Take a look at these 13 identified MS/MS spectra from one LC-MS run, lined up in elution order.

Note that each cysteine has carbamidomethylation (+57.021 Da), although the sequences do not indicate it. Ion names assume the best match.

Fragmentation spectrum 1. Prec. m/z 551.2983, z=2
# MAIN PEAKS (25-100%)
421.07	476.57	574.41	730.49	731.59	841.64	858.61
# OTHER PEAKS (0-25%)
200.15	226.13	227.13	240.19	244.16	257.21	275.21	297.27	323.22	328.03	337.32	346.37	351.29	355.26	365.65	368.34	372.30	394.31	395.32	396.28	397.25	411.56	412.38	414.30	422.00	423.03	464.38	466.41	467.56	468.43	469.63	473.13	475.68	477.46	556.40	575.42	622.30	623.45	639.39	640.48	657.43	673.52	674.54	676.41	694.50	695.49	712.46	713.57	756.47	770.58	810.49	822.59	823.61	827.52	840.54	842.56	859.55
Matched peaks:
b(2)-H2O 226.13
b(2)-NH3 227.13
b(2) 244.16
y(2) 275.21
y(6)^2 337.32
y(3) 346.37
b(3)-NH3 355.26
b(3) 372.30
b(4)-NH3 412.38
y(8)-H2O^2 421.07
y(5)-H2O 556.40
y(5) 574.41
y(5) 13C 575.42
b(6)-H2O 639.39
b(6) 657.43
y(6) 673.52
y(6) 13C 674.54
y(7) 730.49
y(7) 13C 731.59
b(7) 756.47
b(8)-NH3 810.49
b(8) 827.52
y(8)-H2O 840.54
y(8)-NH3 841.64
y(8)-NH3 13C 842.56
y(8) 858.61
y(8) 13C 859.55
Suggested sequence: DQQGVEVAKK
Confidence: 0.99
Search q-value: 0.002
Source protein: Transcription termination factor Rho (rho, Q6MRL2)
Species: Bdellovibrio bacteriovorus

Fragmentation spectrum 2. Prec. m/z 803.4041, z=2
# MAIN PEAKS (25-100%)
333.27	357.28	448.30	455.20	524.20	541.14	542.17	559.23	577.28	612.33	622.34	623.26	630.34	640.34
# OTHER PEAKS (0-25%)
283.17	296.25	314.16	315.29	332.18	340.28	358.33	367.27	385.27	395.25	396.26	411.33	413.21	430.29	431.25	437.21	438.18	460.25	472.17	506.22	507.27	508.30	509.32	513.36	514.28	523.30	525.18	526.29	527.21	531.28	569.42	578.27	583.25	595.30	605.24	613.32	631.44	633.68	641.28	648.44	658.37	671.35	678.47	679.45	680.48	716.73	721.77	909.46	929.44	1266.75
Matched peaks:
y(8)^2 514.28
y(4) 569.42
b(7) 678.47
Suggested sequence: GGILTHVDDEERHK
Confidence: 0.90
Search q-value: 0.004
Source protein: NADH-quinone oxidoreductase subunit I (nuoI, Q6MIR9)
Species: Bdellovibrio bacteriovorus

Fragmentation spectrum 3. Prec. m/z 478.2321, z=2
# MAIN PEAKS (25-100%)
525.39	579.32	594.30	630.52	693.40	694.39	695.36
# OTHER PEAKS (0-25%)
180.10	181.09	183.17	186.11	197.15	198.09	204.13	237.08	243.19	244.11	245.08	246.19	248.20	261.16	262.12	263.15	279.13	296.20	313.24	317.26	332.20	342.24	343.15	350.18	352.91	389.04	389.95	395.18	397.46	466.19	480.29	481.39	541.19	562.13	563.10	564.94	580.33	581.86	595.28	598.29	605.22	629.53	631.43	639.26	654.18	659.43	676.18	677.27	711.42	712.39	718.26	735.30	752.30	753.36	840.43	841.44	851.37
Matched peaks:
y(2)-H2O 186.11
y(2) 204.13
b(2)-NH3 245.08
b(2) 262.12
y(3) 317.26
y(4) 480.29
y(4) 13C 481.39
y(5) 579.32
y(5) 13C 580.33
b(5) 639.26
y(6) 694.39
y(6) 13C 695.36
b(6)-NH3 735.30
b(6) 752.30
b(6) 13C 753.36
Suggested sequence: NM[+15.9949]DVYLGK
Confidence: 0.99
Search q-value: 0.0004

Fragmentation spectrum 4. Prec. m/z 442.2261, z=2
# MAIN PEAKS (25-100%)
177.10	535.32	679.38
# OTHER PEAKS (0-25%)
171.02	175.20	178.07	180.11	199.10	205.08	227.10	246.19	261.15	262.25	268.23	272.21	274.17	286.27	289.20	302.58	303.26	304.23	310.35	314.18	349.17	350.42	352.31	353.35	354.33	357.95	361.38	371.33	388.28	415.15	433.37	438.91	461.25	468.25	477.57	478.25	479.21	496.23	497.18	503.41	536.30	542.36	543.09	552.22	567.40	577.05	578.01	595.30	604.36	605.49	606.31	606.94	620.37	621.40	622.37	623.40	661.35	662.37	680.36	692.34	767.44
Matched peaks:
y(1) 175.20
a(2) 177.10
b(2) 205.08
b(3) 262.25
y(2)-NH3 272.21
y(2) 289.20
b(4) 349.17
y(3) 388.28
a(5) 468.25
b(5)-H2O 478.25
b(5)-H2O 13C 479.21
b(5) 496.23
b(5) 13C 497.18
y(4) 535.32
y(4) 13C 536.30
b(6) 595.30
y(5)-H2O 604.36
y(5) 622.37
y(5) 13C 623.40
y(6)-H2O 661.35
y(6) 679.38
y(6) 13C 680.36
Suggested sequence: GFGSFVNR
Confidence: 0.99
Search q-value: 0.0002

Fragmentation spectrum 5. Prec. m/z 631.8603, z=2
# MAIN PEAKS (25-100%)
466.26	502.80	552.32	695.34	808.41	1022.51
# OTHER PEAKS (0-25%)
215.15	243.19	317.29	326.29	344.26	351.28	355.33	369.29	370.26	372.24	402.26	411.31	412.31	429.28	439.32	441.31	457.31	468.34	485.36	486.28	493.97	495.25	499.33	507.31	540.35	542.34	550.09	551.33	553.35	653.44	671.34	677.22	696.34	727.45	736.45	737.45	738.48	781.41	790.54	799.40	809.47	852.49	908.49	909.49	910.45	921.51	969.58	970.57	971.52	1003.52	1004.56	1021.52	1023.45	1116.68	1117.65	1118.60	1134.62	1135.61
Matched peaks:
y(2)-NH3 243.19
y(3) 317.29
b(3) 355.33
b(4) 412.31
a(5) 499.33
b(7)-H2O 653.44
b(7) 671.34
y(7) 736.45
b(8)-H2O 781.41
b(8) 799.40
y(9) 908.49
y(10)-NH3 1004.56
y(10) 1021.52
y(11)-NH3 1117.65
y(11) 1134.62
Suggested sequence: KLLGDGSQFGIK
Confidence: 0.99
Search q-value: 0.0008
Source protein: Glucose-1-phosphate thymidylyltransferase (B9G79_09735, A0A1Z3N8S6)
Species: Bdellovibrio bacteriovorus

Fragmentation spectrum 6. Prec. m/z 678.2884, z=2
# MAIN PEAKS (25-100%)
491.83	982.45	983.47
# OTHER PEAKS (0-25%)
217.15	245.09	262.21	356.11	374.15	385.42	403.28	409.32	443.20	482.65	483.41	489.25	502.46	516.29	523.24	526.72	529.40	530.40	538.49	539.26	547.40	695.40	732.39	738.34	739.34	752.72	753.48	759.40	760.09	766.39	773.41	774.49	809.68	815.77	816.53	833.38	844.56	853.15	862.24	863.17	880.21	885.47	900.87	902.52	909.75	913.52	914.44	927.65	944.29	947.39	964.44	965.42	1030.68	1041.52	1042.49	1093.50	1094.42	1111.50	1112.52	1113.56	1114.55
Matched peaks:
a(2) 217.15
b(2) 245.09
y(2) 262.21
b(3)-H2O 356.11
b(3) 374.15
y(3) 409.32
y(8)^2 491.83
y(4) 523.24
y(9)-H2O^2 547.40
b(6) 732.39
y(6) 738.34
y(6) 13C 739.34
b(7) 833.38
y(7) 885.47
b(8) 947.39
y(8)-H2O 964.44
y(8)-NH3 965.42
y(8) 982.45
y(8) 13C 983.47
y(9)-H2O 1093.50
b(9) 1094.42
y(9) 1111.50
y(9) 13C 1112.52
Suggested sequence: DEEPFNTNFDK
Confidence: 0.99
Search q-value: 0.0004

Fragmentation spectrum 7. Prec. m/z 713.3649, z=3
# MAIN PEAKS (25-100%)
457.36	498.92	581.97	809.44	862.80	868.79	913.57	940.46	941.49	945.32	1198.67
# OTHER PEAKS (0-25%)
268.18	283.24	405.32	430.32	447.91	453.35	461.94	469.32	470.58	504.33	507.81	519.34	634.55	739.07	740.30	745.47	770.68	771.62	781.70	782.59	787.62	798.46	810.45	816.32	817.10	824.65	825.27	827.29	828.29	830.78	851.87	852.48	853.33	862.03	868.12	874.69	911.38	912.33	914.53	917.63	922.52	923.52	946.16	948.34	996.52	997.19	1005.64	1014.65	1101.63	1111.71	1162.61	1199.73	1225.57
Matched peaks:
y(9)^2 457.36
y(10)-H2O^2 498.92
y(10)^2 507.81
b(9)^2 519.34
b(6) 740.30
y(8)-H2O 798.46
b(7)-H2O 809.44
y(8) 816.32
b(7) 827.29
b(7) 13C 828.29
y(17)-H2O^2 862.03
b(17)^2 911.38
y(9) 913.57
y(9) 13C 914.53
b(8)-H2O 922.52
b(8)-H2O 13C 923.52
b(8) 940.46
b(8) 13C 941.49
y(10) 1014.65
y(11) 1101.63
y(12) 1198.67
y(12) 13C 1199.73
b(11) 1225.57
Suggested sequence: M[+15.9949]HLDNISLPSTPEGALEAVK
Confidence: 0.90
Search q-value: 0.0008
Source protein: Rhodanese domain-containing protein (B9G79_16025, A0A1Z3NBZ4)
Species: Bdellovibrio bacteriovorus

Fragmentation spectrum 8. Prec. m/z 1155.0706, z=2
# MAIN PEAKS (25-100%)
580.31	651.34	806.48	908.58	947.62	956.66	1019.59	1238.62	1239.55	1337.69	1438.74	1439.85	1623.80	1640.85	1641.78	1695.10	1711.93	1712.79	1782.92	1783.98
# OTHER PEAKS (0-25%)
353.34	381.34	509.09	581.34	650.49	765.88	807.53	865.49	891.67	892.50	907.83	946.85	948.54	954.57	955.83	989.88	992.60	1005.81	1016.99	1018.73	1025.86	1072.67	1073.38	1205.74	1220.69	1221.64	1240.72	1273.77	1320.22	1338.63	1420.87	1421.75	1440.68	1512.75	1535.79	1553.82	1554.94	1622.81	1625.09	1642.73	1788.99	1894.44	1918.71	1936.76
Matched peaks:
b(4)-H2O 381.34
b(6)-H2O 580.31
y(5) 650.49
b(7)-H2O 651.34
y(6) 806.48
y(6) 13C 807.53
b(10)-H2O 954.57
y(18)^2 1005.81
y(8)-NH3 1019.59
y(10)-H2O 1220.69
y(10)-NH3 1221.64
y(10) 1238.62
y(10) 13C 1239.55
b(13) 1273.77
y(11) 1337.69
y(11) 13C 1338.63
y(12) 1438.74
y(12) 13C 1439.85
y(13)-H2O 1535.79
y(13) 1553.82
y(13) 13C 1554.94
y(14)-H2O 1622.81
y(14)-NH3 1623.80
y(14) 1640.85
b(16)-H2O 1641.78
b(16)-H2O 13C 1642.73
y(15) 1711.93
y(15) 13C 1712.79
y(16) 1782.92
y(16) 13C 1783.98
b(17) 1788.99
Suggested sequence: ELGVQAASDTVSDTEREFLNK
Confidence: 0.99
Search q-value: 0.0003

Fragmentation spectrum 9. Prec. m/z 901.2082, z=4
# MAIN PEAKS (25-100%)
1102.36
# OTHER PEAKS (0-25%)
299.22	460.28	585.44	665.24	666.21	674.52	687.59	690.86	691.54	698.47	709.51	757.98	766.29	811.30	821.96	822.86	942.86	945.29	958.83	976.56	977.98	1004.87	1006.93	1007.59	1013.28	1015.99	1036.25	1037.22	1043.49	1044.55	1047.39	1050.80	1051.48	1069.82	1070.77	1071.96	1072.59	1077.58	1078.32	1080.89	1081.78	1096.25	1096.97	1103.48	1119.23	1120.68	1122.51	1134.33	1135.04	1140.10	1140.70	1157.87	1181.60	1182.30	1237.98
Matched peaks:
y(27)^3 1013.28
y(19)^2 1036.25
y(28)^3 1050.80
y(29)^3 1069.82
y(30)^3 1102.36
y(31)^3 1140.10
Suggested sequence: ALNPGLYVYHCATAPVGM[+15.9949]HIANGM[+15.9949]YGLILVEPK
Confidence: 0.98
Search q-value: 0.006

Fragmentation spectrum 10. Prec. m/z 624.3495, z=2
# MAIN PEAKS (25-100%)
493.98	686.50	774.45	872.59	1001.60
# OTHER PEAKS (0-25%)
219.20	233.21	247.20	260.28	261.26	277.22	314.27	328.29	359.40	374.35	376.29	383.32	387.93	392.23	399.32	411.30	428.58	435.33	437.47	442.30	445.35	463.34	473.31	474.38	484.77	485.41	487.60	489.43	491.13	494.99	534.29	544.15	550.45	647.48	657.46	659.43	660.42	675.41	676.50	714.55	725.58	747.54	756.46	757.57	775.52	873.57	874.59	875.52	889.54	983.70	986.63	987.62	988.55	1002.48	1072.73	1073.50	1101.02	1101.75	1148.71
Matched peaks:
a(2) 219.20
b(2) 247.20
y(2) 260.28
y(3) 359.40
b(3) 376.29
a(4) 463.34
b(4)-H2O 473.31
y(4) 474.38
b(4) 491.13
a(5) 534.29
b(6)-H2O 657.46
b(6) 675.41
b(6) 13C 676.50
y(6) 686.50
b(7)-H2O 756.46
y(7) 757.57
b(7) 774.45
b(7) 13C 775.52
y(8) 872.59
y(8) 13C 873.57
b(8) 889.54
y(9)-H2O 983.70
b(9) 988.55
y(9) 1001.60
y(9) 13C 1002.48
b(10) 1101.75
y(10) 1148.71
Suggested sequence: VFEDAIVDVLK
Confidence: 0.99
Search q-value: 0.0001
Source protein: Octanoyltransferase (lipB, Q6MPS6)
Species: Bdellovibrio bacteriovorus

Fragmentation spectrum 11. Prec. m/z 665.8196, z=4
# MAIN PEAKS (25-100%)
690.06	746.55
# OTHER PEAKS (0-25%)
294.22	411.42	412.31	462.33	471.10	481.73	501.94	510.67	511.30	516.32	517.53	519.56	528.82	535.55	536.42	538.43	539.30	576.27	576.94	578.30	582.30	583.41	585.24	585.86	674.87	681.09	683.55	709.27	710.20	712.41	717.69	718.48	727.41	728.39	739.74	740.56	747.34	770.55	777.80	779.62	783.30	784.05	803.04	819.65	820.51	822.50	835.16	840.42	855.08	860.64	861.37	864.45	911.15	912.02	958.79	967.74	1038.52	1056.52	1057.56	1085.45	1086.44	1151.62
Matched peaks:
y(2) 294.22
b(10)^2 528.82
b(11)^2 585.24
y(12)^2 690.06
b(7)-H2O 709.27
b(7)-H2O 13C 710.20
y(6) 712.41
b(7) 727.41
b(7) 13C 728.39
y(13)^2 746.55
y(14)^2 803.04
b(8)-H2O 822.50
b(8) 840.42
y(15)^2 860.64
y(16)^2 911.15
b(10)-H2O 1038.52
b(10) 1056.52
b(10) 13C 1057.56
Suggested sequence: EGDRVAVLTDILGDEDHLGDMDFK
Confidence: 0.90
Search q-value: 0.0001
Source protein: Polyribonucleotide nucleotidyltransferase (pnp, Q6MMS2)
Species: Bdellovibrio bacteriovorus

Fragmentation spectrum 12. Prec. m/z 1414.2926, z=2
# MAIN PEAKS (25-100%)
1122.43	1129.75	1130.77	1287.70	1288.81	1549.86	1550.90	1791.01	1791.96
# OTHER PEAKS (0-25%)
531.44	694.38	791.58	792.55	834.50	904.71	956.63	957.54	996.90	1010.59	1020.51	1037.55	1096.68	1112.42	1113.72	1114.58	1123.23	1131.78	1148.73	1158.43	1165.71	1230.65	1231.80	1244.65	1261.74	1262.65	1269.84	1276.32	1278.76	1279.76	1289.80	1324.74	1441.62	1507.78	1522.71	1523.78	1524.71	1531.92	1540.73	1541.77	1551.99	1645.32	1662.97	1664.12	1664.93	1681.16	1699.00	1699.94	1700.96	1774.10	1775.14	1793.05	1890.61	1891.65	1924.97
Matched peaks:
y(5) 531.44
y(13)^2 694.38
y(7) 791.58
y(8) 904.71
b(10)-NH3 1020.51
b(10) 1037.55
y(20)^2 1122.43
y(10) 1129.75
y(10) 13C 1130.77
b(11)-NH3 or y(21)-H2O^2 1148.73
b(11) 1165.71
y(11) 1230.65
y(11) 13C 1231.80
b(12)-NH3 1261.74
b(12)-NH3 13C 1262.65
y(12)-H2O 1269.84
b(12) 1278.76
b(12) 13C 1279.76
y(12) 1287.70
y(12) 13C 1288.81
b(13) 1441.62
b(14)-H2O 1522.71
b(14)-NH3 1523.78
b(14)-NH3 13C 1524.71
y(14)-H2O 1531.92
b(14) 1540.73
b(14) 13C 1541.77
y(14) 1549.86
y(14) 13C 1550.90
y(15) 1662.97
y(15) 13C 1664.12
b(16) 1699.00
b(16) 13C 1699.94
y(16) 1791.01
y(16) 13C 1791.96
Suggested sequence: AQNLSAPQQVQIYVGTPQIFIGTLIK
Confidence: 0.90
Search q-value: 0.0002
Source protein: CUB domain-containing protein (Bd1137, Q6MNU6)
Species: Bdellovibrio bacteriovorus

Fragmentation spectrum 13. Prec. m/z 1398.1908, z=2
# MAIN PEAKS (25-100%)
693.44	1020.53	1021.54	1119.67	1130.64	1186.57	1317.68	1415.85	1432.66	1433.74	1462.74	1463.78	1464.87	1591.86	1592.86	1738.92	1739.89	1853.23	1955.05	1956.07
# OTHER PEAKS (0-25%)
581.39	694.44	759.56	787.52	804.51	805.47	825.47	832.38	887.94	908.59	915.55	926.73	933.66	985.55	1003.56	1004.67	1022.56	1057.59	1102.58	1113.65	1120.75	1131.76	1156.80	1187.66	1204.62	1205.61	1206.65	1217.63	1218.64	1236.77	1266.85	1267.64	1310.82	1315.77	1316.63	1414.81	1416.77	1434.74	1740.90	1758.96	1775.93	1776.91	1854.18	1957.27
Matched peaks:
b(5)-NH3 581.39
b(6)-H2O 693.44
y(7)-NH3 or y(14)-H2O^2 787.52
y(7) 804.51
b(7)-NH3 825.47
a(8) or y(8)-H2O 915.55
y(8) 933.66
y(9)-NH3 1003.56
y(9)-NH3 13C 1004.67
y(9) 1020.53
y(9) 13C 1021.54
b(9) 1057.59
y(10)-NH3 1102.58
y(10) 1119.67
y(10) 13C 1120.75
y(20)^2 1156.80
b(10)-H2O 1186.57
b(10) 1204.62
b(10) 13C 1205.61
y(11) 1266.85
b(11)-H2O 1315.77
b(11)-NH3 1316.63
b(12)-H2O 1414.81
b(12)-NH3 1415.85
b(12)-NH3 13C 1416.77
b(12) 1432.66
b(12) 13C 1433.74
y(13) 1462.74
y(13) 13C 1463.78
y(14) 1591.86
y(14) 13C 1592.86
y(15) 1738.92
y(15) 13C 1739.89
b(15)-NH3 1758.96
b(15) 1775.93
b(15) 13C 1776.91
Suggested sequence: EQILNLMTNFEVPFVSEAQENQSK
Confidence: 0.90
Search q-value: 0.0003
Source protein: Coproporphyrinogen-III oxidase (hemN, Q6MHT5)
Species: Bdellovibrio bacteriovorus

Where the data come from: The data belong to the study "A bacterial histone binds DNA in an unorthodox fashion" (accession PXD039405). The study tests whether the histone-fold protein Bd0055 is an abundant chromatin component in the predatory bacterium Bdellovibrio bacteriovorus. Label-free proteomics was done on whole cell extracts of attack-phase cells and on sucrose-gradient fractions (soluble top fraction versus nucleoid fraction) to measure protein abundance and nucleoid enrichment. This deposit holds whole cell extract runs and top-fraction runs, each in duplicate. Sample details: organism: Bdellovibrio bacteriovorus; material: cells; extract: sucrose gradient top fraction (soluble cytosolic proteins); method: LTQ Orbitrap Velos, CID, 120 min stepped gradient. The protein sample was treated with trypsin for digestion. Acquired with CID fragmentation. Fragments were measured at unit resolution, so match them within 0.5 m/z.